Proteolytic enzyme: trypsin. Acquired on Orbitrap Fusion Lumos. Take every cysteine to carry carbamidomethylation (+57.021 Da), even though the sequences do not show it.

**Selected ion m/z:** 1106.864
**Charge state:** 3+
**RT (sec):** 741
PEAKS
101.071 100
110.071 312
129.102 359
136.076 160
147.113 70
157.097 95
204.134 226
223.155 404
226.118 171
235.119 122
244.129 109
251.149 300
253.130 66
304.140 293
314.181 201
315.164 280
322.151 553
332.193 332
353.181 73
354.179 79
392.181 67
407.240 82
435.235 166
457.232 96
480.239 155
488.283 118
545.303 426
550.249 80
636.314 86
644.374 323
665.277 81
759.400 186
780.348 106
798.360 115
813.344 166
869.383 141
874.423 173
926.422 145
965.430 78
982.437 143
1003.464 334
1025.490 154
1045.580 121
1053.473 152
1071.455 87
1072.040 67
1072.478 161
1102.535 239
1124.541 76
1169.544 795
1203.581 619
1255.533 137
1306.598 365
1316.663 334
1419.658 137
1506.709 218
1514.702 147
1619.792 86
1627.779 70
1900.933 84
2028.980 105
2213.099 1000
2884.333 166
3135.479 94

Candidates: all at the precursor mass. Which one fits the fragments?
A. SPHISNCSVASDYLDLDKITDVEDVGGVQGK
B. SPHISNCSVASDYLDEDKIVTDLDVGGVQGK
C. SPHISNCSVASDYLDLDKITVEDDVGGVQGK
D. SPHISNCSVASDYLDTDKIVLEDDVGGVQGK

Which one? C, SPHISNCSVASDYLDLDKITVEDDVGGVQGK. Number of matched b and y ions: 17 for A, 14 for B, 19 for C and 16 for D.

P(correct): 99%
Assignments: y1 (147.113); y2 (204.134); y3 (332.193); y5 (488.283); y6 (545.303); y7 (644.374); y8 (759.400); y9 (874.423); y10 (1003.464); y11 (1102.535); y12 (1203.581); y13 (1316.663); y27 (2884.333); b3 (322.151); b4 (435.235); b6 (636.314); b9 (982.437); b10 (1053.473); b12 (1255.533); y1-18 (129.102); y3-17 (315.164); y7-17^2 (314.181); y21-18^2 (1124.541); b3-18 (304.140); a2 (157.097); a4 (407.240); int. HI-28 (223.155); int. PH (235.119); int. DK (244.129); int. HI (251.149); int. DYL (392.181); imm. Q (101.071); imm. H (110.071); imm. Y (136.076)